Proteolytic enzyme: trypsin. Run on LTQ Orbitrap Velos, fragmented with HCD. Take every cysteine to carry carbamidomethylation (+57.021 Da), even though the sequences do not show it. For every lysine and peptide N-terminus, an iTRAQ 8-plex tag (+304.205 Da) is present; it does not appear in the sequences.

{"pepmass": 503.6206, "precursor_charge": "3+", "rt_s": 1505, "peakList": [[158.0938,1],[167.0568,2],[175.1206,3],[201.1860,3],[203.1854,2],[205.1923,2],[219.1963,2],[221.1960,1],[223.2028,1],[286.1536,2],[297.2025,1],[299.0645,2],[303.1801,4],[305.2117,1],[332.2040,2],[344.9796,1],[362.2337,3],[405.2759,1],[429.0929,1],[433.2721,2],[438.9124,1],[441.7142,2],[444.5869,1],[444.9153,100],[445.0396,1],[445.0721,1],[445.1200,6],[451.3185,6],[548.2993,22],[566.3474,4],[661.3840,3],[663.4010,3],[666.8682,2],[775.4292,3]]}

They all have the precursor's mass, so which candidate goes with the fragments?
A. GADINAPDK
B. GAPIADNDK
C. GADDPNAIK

Chosen: A (GADINAPDK).

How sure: firm, 99%
Annotation: 305.2117 [tag ion]; 332.2040 [y3(2+)]; 362.2337 [b1]; 405.2759 [a2]; 433.2721 [b2]; 451.3185 [y1]; 548.2993 [b3]; 566.3474 [y2]; 661.3840 [b4]; 663.4010 [y3]; 775.4292 [b5]